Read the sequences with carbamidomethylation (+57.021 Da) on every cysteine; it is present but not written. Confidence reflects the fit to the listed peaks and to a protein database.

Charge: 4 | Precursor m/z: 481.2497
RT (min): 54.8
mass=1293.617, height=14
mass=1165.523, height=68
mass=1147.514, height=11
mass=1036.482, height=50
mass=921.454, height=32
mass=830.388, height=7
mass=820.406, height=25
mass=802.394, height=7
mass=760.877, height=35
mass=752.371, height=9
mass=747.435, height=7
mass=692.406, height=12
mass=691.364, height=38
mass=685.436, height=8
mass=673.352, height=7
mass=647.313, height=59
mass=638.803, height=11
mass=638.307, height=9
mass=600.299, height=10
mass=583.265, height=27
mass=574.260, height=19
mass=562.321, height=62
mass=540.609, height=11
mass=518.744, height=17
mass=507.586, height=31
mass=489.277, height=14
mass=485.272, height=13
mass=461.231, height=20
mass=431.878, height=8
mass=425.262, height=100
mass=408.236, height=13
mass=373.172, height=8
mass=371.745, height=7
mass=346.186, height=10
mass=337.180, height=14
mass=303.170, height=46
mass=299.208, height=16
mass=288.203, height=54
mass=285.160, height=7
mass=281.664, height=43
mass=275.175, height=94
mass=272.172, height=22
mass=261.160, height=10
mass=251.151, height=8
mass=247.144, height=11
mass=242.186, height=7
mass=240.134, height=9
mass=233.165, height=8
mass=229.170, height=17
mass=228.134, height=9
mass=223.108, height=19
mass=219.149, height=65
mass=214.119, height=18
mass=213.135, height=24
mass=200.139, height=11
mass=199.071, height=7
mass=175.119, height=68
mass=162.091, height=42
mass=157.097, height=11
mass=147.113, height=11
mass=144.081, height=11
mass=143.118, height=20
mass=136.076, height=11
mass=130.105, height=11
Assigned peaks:
* 175.12 = y1 +R
* 288.20 = y2 +L
* 425.26 = y3 +H
* 213.14 = y3²⁺
* 562.32 = y4 +H
* 281.66 = y4²⁺
* 691.36 = y5 +E
* 346.19 = y5²⁺
* 820.41 = y6 +E
* 921.45 = y7 +T
* 461.23 = y7²⁺
* 1036.48 = y8 +D
* 518.74 = y8²⁺
* 1165.52 = y9 +E
* 583.27 = y9²⁺
* 1293.62 = y10 +K
* 647.31 = y10²⁺
* 431.88 = y10³⁺
* 760.88 = y13²⁺ +GGI
* 507.59 = y13³⁺
* 540.61 = y14³⁺ +V
* 303.17 = b2 +[Acetyl]-IF
* 408.24 = y3-NH3
* 673.35 = y5-H2O
* 337.18 = y5-H2O²⁺
* 802.39 = y6-H2O
* 1147.51 = y9-H2O
* 574.26 = y9-H2O²⁺
* 638.31 = y10-H2O²⁺
* 638.80 = y10-NH3²⁺
* 285.16 = b2-H2O
* 275.18 = a2
* 157.10 = internal-VG
* 214.12 = internal-VGG
* 219.15 = internal-FV-CO
* 228.13 = internal-GGI
* 242.19 = internal-IK
* 247.14 = internal-FV
* 251.15 = internal-HL
* 299.21 = internal-GIK
* 373.17 = internal-KED
First choice: [Acetyl]-IFVGGIKEDTEEHHLR (tentative, 50%); else [Acetyl]-LFVGGIKEDTEEHHLR (tentative, 50%)
These differ only by I and L, which have the same mass.
Precursor neutral mass: 1920.970 Da

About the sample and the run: Sample: Homo sapiens. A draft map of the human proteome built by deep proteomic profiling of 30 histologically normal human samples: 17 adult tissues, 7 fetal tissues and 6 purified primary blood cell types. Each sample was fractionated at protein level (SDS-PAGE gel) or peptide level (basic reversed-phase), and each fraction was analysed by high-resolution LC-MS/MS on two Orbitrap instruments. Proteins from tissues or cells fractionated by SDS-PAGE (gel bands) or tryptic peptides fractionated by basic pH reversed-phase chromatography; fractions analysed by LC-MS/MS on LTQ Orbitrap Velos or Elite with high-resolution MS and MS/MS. Recorded for this sample: clinical group: histologically normal; time: fetal; material: ovary; extract: SDS-PAGE gel protein fractionation; method: gel fractionation, LTQ Orbitrap Velos; fraction: 17. Proteins were cut into peptides with trypsin. The data were collected using HCD fragmentation.